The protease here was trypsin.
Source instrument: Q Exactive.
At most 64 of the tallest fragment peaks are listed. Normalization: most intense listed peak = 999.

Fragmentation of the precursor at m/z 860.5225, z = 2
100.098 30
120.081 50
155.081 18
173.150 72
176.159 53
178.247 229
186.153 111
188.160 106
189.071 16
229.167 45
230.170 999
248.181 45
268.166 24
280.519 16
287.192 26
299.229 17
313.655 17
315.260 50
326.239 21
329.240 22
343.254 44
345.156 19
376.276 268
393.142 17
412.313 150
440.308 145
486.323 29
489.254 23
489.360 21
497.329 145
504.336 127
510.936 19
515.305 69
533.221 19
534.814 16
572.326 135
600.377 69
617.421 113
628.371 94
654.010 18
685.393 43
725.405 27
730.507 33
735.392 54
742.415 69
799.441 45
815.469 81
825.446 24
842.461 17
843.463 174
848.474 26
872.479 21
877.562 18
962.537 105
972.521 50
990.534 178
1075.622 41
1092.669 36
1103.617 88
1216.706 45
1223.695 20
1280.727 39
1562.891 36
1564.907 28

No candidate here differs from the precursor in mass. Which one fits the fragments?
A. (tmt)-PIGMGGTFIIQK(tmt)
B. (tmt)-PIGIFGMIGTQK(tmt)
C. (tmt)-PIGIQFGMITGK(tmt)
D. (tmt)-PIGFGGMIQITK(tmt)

Option A.

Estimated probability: 90%
Fragment ions:
120.081	imm. F
189.071	int GM
230.170	whole tag
299.229	a1
376.276	y1
412.313	a2
440.308	b2
486.323	y2-18
497.329	b3
504.336	y2
600.377	a4
617.421	y3
628.371	b4
685.393	b5
730.507	y4
742.415	b6
815.469	a7
825.446	b7-18
843.463	b7
962.537	a8
972.521	b8-18
990.534	b8
1075.622	a9
1092.669	y8
1103.617	b9
1216.706	b10
1280.727	y10